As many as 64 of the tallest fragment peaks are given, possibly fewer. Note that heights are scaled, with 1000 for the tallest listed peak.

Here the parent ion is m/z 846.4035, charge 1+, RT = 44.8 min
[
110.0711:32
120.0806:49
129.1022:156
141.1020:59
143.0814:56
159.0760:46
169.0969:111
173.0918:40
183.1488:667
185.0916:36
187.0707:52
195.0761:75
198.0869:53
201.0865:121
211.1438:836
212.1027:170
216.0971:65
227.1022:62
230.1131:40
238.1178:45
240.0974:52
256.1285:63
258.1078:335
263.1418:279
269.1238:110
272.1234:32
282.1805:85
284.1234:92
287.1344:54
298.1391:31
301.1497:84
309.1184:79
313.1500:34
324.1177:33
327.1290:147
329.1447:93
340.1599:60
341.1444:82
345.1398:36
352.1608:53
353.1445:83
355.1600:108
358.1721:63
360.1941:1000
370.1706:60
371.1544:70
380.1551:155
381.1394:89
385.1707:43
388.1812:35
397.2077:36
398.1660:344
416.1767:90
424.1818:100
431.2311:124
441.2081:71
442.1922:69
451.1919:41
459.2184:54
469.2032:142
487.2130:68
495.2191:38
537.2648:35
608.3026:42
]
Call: AEGASAPLM
Probability correct: 0.99
Theoretical neutral mass: 845.3953 Da | Precursor mass error: +1.1 ppm | Protein: Junction plakoglobin (JUP, P14923) | Protein positions: 623-631 | Neutral mass: 845.396 Da
Annotated peaks:
[
110.0711:32 = none
120.0806:49 = none
129.1022:156 = none
141.1020:59 = none
143.0814:56 = none
159.0760:46 = none
169.0969:111 = none
173.0918:40 = a2
183.1488:667 = none
185.0916:36 = none
187.0707:52 = none
195.0761:75 = none
198.0869:53 = int GAS-H2O
201.0865:121 = b2
211.1438:836 = none
212.1027:170 = none
216.0971:65 = int GAS
227.1022:62 = none
230.1131:40 = a3
238.1178:45 = int SAP-H2O
240.0974:52 = none
256.1285:63 = int SAP
258.1078:335 = b3
263.1418:279 = y2
269.1238:110 = none
272.1234:32 = none
282.1805:85 = int APL
284.1234:92 = none
287.1344:54 = int GASA
298.1391:31 = none
301.1497:84 = a4
309.1184:79 = none
313.1500:34 = none
324.1177:33 = none
327.1290:147 = none
329.1447:93 = b4
340.1599:60 = none
341.1444:82 = none
345.1398:36 = int EGAS
352.1608:53 = none
353.1445:83 = none
355.1600:108 = none
358.1721:63 = none
360.1941:1000 = y3
370.1706:60 = none
371.1544:70 = none
380.1551:155 = none
381.1394:89 = none
385.1707:43 = none
388.1812:35 = a5
397.2077:36 = none
398.1660:344 = b5-H2O
416.1767:90 = b5
424.1818:100 = none
431.2311:124 = y4
441.2081:71 = none
442.1922:69 = none
451.1919:41 = none
459.2184:54 = a6
469.2032:142 = b6-H2O
487.2130:68 = b6
495.2191:38 = none
537.2648:35 = none
608.3026:42 = none
]

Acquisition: Biological source: Homo sapiens. Protease digestion: not performed. The instrument used was Orbitrap Fusion Lumos.